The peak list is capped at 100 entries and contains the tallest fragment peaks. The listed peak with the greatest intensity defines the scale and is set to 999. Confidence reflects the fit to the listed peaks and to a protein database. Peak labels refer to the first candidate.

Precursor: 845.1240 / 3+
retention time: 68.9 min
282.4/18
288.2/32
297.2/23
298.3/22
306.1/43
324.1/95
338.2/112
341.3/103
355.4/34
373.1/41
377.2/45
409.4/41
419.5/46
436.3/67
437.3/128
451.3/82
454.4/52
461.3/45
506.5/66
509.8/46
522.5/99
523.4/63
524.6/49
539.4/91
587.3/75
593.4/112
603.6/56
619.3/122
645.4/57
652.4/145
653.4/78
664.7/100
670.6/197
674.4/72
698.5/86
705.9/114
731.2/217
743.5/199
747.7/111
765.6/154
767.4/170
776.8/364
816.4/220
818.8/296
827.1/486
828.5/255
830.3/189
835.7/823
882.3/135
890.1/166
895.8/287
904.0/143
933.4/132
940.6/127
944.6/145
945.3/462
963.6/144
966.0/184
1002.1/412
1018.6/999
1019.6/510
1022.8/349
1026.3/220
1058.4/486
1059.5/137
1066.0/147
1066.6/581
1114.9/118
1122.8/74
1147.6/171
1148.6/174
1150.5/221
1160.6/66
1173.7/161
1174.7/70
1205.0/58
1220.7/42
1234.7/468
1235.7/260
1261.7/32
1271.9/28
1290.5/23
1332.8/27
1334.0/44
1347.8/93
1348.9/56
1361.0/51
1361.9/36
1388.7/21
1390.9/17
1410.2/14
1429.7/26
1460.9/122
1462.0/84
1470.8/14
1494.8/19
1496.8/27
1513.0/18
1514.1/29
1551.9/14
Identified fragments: 377.2 y(3) | 587.3 y(10)++ | 619.3 y(5) | 645.4 b(6) | 705.9 y(19)+++ | 743.5 y(20)+++ or b(21)+++ | 767.4 y(21)+++ or y(14)-H2O++ | 776.8 y(14)++ | 895.8 y(16)++ | 945.3 y(17)++ | 963.6 y(8) | 1058.4 y(19)++ | 1114.9 y(20)++ or b(21)++ | 1150.5 y(21)++ | 1173.7 y(10) | 1174.7 y(10) M+1 | 1494.8 y(13) | 1551.9 y(14)
Likeliest peptide: AYAILLVTHGPSHPITKDLEAMR [0.99]
Modifications: none
Chemical formula: C114H185N31O32S
Theoretical neutral mass: 2532.3523 Da
Bond coverage: 10 of 22
Precursor neutral mass: 2532.350 Da

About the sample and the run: Digestion protease: trypsin. Fragment masses are of low resolution, good to about 0.5 m/z.